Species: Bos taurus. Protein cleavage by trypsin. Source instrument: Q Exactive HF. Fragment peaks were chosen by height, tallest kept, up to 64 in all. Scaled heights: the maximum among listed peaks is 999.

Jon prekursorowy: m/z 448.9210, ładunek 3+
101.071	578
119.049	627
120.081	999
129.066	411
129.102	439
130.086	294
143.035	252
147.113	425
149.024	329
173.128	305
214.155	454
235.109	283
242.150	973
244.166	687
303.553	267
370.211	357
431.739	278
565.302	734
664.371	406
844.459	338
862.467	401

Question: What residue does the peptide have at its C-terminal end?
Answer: The residue is lysine (K).

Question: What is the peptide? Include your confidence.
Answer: GAIQIPTVSFSPK, 0.99

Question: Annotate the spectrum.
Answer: {"immonium F": 120.081, "b3": 242.150, "y5": 565.302, "y2": 244.166, "a2": 101.071, "a3": 214.155, "y1-H2O": 129.102, "y1": 147.113, "b2": 129.066, "y6": 664.371, "y8": 862.467, "b4": 370.211, "y8-H2O": 844.459, "y1-NH3": 130.086, "int SF": 235.109, "y8^2": 431.739}

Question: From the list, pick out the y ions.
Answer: y1, y2, y5, y6 and y8.

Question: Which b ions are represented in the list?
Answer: b2, b3 and b4.

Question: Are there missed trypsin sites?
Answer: Zero missed sites.

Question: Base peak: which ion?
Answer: Ion: immonium F. m/z: 120.081. Corresponds to the immonium ion of phenylalanine.